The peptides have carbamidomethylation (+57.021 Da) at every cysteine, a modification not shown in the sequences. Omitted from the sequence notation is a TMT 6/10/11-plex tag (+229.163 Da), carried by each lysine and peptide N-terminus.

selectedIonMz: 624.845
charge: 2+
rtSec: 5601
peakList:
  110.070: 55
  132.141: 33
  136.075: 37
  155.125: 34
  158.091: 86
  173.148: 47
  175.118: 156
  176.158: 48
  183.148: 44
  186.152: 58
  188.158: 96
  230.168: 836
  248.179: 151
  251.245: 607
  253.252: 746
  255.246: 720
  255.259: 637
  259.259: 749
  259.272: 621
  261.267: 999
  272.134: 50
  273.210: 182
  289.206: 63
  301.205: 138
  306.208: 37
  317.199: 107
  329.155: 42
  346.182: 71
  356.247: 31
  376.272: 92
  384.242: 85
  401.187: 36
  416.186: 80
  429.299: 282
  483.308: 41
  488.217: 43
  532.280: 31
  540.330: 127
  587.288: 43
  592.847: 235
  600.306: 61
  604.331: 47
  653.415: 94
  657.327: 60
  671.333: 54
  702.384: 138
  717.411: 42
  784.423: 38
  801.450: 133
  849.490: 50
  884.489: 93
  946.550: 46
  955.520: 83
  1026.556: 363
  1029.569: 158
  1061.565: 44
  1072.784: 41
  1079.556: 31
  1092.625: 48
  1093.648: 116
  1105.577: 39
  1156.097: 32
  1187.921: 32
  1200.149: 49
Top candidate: AM(+15.99)VGIVSGGGR (highly likely)
Elemental formula: C49[13C]4H94N15[15N]O16S; Calculated mass: 1247.6859 Da; Matched intensity: 26%; Bond coverage: 7 of 10; From protein: Large ribosomal subunit protein uL2 (MGAL_10B002447, A0A8B6C5C7); Residues: 164-174; Measured neutral mass: 1247.675 Da; Residues whose order the peaks leave open: V6-S7
Ions assigned: 230.168 -> tag ion; 592.847 -> precursor-CH4SO 2+; 273.210 -> a1; 175.118 -> y1; 301.205 -> b1; 702.384 -> y8; 801.450 -> y9; 540.330 -> b4-CH4SO; 653.415 -> b5-CH4SO; 884.489 -> y10-CH4SO; 158.091 -> y1-NH3; 384.242 -> b2-CH4SO; 416.186 -> y5-NH3; 346.182 -> y4; 272.134 -> y3-NH3; 604.331 -> b4; 329.155 -> y4-NH3; 717.411 -> b5; 483.308 -> b3-CH4SO; 784.423 -> y9-NH3; 532.280 -> y6

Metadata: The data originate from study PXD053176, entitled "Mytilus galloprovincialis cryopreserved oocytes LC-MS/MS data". The material is from Mytilus galloprovincialis. Sample conditions: material: oocytes; multiplexed conditions: seawater control, DMSO 1.5 M, ethylene glycol 1.5 M, each cryoprotectant with flash freezing or monitored slow freezing; fraction: 7. The sample was digested using trypsin. For these measurements the instrument was LTQ Orbitrap Elite.